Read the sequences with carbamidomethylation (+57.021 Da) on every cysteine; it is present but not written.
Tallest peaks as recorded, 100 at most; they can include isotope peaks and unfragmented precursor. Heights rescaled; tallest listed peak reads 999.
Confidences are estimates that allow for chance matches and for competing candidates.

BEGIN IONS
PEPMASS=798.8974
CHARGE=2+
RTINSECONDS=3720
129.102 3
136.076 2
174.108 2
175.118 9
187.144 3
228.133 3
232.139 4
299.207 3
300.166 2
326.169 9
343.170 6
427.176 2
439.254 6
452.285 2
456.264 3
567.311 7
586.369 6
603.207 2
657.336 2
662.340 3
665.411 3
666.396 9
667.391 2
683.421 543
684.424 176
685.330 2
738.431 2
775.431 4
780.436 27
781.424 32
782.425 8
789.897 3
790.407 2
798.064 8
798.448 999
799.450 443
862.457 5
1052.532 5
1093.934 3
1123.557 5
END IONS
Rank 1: no reliable match
Observed mass: 1595.780 Da

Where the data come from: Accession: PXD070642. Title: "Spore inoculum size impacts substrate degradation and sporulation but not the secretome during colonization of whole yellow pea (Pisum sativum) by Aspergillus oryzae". The study covers Lathyrus oleraceus and Aspergillus oryzae RIB40. Experimental condition: material: aqueous extract of colonized pea; time: 7 days; medium: whole yellow pea (solid-state fermentation). The protease used was trypsin. Analysis was carried out on Orbitrap Exploris 480.